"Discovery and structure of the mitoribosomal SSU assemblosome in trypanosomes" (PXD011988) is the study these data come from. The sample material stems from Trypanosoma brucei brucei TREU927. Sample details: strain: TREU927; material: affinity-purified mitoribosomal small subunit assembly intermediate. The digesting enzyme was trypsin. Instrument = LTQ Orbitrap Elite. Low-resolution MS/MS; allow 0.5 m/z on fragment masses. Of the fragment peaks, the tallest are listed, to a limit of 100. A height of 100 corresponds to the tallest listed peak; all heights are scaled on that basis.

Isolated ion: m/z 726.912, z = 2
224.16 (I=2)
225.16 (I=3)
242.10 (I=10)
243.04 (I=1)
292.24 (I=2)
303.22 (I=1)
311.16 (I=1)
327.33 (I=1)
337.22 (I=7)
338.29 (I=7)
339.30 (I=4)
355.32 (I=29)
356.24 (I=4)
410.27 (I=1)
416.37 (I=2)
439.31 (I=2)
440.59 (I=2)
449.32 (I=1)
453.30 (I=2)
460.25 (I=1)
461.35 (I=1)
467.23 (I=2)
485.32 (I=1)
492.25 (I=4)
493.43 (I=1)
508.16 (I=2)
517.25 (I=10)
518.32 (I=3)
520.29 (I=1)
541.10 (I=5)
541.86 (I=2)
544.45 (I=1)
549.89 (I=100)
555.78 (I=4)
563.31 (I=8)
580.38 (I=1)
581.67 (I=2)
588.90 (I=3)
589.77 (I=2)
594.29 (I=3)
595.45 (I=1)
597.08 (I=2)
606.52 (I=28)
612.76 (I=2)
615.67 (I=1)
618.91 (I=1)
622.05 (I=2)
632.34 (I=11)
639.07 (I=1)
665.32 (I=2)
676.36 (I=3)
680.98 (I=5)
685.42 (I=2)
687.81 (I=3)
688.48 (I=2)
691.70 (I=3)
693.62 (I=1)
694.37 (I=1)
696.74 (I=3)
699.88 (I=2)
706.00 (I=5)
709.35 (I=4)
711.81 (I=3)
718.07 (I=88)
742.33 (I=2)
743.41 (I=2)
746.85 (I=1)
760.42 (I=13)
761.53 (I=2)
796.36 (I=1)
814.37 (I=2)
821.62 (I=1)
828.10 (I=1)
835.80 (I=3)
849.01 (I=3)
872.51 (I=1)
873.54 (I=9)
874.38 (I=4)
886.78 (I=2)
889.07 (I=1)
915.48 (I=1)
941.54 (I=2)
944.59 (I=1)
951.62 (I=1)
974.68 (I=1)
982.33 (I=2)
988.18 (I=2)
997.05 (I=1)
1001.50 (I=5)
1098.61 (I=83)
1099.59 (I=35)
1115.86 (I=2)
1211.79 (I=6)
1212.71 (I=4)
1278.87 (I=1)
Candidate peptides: {"QLLPGALQDTLQR": "99%"}
Elemental formula: C63H109N19O20 | Calculated mass: 1451.8096 Da | Cleavages seen: 8 of 12 | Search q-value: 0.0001 | Taxon: Trypanosoma brucei | Order not fixed by the main ion series: Q1-L2, G5-A6, L11-R13
Interpreted peaks: 549.89 y10^2+ | 718.07 precursor-H2O^2+ | 1098.61 y10 | 1099.59 y10 isotope | 355.32 b3 | 606.52 y11^2+ | 760.42 y6 | 632.34 y5 | 517.25 y4 | 242.10 b2 | 873.54 y7 | 563.31 b6-NH3 | 338.29 b3-NH3 | 337.22 b3-H2O | 1211.79 y11 | 1001.50 y9 | 874.38 y7 isotope | 356.24 b3 isotope | 1212.71 y11 isotope | 676.36 b7-NH3 | 225.16 b2-NH3 | 518.32 y4 isotope | 416.37 y3 | 743.41 y6-NH3 | 224.16 b2-H2O | 761.53 y6 isotope